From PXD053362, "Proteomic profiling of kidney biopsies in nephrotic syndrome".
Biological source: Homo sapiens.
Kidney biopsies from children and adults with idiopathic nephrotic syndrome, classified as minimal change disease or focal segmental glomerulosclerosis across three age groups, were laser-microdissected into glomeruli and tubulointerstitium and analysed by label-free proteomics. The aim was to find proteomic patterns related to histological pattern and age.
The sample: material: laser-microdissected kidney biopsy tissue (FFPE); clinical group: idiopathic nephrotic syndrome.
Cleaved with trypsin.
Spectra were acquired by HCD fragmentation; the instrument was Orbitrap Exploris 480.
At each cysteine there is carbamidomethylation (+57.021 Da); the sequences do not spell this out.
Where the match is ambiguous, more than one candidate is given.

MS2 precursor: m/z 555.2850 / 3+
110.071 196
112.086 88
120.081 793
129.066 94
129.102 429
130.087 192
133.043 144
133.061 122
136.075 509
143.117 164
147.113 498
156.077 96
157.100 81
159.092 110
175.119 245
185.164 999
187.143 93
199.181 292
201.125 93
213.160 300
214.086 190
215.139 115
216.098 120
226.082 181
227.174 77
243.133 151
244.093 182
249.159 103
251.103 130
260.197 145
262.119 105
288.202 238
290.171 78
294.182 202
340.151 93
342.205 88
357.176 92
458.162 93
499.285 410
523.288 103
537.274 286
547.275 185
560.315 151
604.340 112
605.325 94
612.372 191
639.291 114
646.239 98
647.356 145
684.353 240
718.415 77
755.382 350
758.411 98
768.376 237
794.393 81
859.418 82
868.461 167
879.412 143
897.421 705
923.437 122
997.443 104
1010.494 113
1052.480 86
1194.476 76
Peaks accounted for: 129.102 -> y1-18, 130.087 -> y1-17, 133.043 -> imm(C(cam)), 147.113 -> y1, 187.143 -> y3^2+, 260.197 -> y2, 499.285 -> b5, 612.372 -> b6, 639.291 -> y10-17^2+, 647.356 -> y5, 768.376 -> y13^2+, 794.393 -> y6, 923.437 -> y7, 1052.480 -> y8
Likeliest peptide: KAVAEIEEM[+15.9949]CNILK [almost certain]
Modified residues: oxidation on M9
Molecular formula: C70H122N18O24S2
Share of listed intensity explained: 23%
Cleavages seen: 9 of 13
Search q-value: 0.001
Protein match: Glycine amidinotransferase, mitochondrial (GATM, P50440)
Protein's organism: Homo sapiens
Observed mass: 1662.833 Da